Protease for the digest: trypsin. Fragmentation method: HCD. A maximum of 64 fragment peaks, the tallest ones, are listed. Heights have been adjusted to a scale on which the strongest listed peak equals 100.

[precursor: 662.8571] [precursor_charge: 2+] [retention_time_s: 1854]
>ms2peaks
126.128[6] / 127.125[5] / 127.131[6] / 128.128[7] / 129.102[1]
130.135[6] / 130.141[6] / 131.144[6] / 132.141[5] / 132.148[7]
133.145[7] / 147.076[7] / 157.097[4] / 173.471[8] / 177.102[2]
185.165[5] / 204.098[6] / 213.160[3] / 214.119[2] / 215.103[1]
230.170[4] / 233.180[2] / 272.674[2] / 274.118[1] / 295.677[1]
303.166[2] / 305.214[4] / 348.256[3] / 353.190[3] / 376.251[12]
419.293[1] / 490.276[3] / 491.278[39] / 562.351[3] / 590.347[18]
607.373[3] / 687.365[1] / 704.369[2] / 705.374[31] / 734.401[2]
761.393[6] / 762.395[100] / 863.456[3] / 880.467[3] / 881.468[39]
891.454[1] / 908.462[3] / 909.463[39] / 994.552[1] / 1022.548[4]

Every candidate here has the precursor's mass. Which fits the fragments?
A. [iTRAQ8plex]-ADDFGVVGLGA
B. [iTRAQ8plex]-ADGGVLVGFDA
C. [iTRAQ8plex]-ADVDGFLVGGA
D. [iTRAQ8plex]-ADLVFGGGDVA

Result: C, [iTRAQ8plex]-ADVDGFLVGGA. The b and y ion matches total 4 for A, 3 for B, 10 for C and 2 for D.

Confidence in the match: high
Labelled peaks: 147.076 = y2, 204.098 = y3, 303.166 = y4, 376.251 = b1, 491.278 = b2, 590.347 = b3, 705.374 = b4, 762.395 = b5, 909.463 = b6, 1022.548 = b7, 687.365 = b4-H2O, 891.454 = b6-H2O, 348.256 = a1, 562.351 = a3, 734.401 = a5, 881.468 = a6, 994.552 = a7, 129.102 = internal-VG-CO, 157.097 = internal-VG, 185.165 = internal-LV-CO, 213.160 = internal-LV, 214.119 = internal-VGG, 215.103 = internal-DV, 305.214 = cleaved tag